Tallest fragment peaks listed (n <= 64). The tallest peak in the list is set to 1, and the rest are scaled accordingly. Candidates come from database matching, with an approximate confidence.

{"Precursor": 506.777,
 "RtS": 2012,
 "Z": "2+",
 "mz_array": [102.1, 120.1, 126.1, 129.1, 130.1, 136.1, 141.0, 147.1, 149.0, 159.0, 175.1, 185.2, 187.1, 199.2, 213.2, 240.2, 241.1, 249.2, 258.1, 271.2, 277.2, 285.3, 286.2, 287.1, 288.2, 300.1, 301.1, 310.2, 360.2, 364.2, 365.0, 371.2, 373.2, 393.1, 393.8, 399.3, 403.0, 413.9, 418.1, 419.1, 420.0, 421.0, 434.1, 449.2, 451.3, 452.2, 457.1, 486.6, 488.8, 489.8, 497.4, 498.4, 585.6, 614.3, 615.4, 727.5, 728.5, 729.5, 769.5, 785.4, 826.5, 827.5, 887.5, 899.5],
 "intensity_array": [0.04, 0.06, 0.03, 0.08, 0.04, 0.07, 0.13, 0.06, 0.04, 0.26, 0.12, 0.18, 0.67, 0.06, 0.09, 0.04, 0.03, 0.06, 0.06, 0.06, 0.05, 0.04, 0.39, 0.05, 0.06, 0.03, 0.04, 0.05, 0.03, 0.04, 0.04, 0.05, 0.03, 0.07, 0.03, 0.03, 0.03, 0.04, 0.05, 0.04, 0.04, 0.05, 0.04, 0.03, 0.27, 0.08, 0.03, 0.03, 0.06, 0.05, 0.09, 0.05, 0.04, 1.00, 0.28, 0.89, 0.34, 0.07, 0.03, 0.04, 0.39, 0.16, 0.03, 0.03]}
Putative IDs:
- GEVLYYLR - confident
Molecular formula: C48H73N11O13
Calculated monoisotopic mass: 1011.5389 Da
Cleavages seen: 6 of 7
Protein: NADH-ubiquinone oxidoreductase chain 49kDa (Ccel_3367, B8I1M1)
Protein positions: 301-308
Measured neutral mass: 1011.539 Da
Order not shown by the fragments: G1-E2
Annotated peaks:
136.1  Y immonium
159.0  a2
175.1  y1
187.1  b2
258.1  a3
271.2  y2-NH3
286.2  b3
288.2  y2
364.2  y5^2
371.2  a4
399.3  b4
451.3  y3
452.2  y3 13C
614.3  y4
615.4  y4 13C
727.5  y5
728.5  y5 13C
826.5  y6
827.5  y6 13C

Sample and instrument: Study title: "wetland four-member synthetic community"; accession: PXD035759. Sample conditions: organism: Ruminiclostridium cellulolyticum + Desulfovibrio vulgaris + Methanospirillum hungatei + Methanosaeta concilii; strain: H10 + Hildenborough + JF-1 + GP6; material: cells (quad-culture cell pellet); medium: modified VM medium with 10 g/L cellulose. The peptides come from proteins digested with trypsin. The fragmentation method was HCD, and the measurements were made on LTQ Orbitrap Elite. MS2 resolution: low (0.5 m/z tolerance).